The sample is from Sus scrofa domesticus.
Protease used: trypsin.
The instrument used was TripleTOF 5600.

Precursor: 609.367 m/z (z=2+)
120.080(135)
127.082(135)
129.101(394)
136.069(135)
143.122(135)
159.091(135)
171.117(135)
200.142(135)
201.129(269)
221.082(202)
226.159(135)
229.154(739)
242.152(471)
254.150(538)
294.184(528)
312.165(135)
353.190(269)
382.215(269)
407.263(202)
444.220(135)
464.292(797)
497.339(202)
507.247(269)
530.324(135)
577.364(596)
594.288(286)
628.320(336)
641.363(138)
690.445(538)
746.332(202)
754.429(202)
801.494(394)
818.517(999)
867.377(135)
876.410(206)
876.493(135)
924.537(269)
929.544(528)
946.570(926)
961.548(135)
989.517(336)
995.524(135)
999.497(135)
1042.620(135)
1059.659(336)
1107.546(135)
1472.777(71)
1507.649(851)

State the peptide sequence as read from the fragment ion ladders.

The precursor is at m/z 609.367, its charge is 2+, and its neutral mass is 1216.719 Da.

y series, C-terminal end first, starting from the mass of water plus a proton (19.018):
y2 294.184: +275.166 = a gap that could be F + K
y3 407.263: +113.079 = L/I
y4 464.292: +57.029 = G
y5 577.364: +113.072 = L/I
y6 690.445: +113.081 = L/I
y7 818.517: +128.072 = Q
y8 946.570: +128.053 = Q
y9 1059.659: +113.089 = L/I
From the last y ion to the intact peptide (MH+): 158.07 = a gap that could be A + S, or G + T

b ladder from the N-terminus, baseline proton = 1.007:
b? 641.363: +640.356 = a stretch that the mass alone does not identify
b? 924.537: +283.174 = a stretch that the mass alone does not identify
MH+ minus water minus the last b ion: 275.18 = a gap that could be F + K

Combined: (158.07 Da)LQQLLGL(275.166 Da). These steps give only the mass of each gap. Leu and Ile weigh the same, so both are written L.

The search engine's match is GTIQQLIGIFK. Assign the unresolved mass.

GT accounts for the 158.07 gap (calc. 158.069).
FK accounts for the 275.166 gap (calc. 275.163).
The peptide's calculated mass is 1216.718 Da.

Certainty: 0.99
Fragment annotation:
y7	818.517
y8	946.570
y4	464.292
y5	577.364
b3-H2O	254.150
y6	690.445
y2	294.184
y8-NH3	929.544
y1-H2O	129.101
y7-NH3	801.494
y9	1059.659
b4-H2O	382.215
b9	924.537
y3	407.263
b6	641.363
Imm-F	120.080
y9++	530.324
y9-NH3	1042.620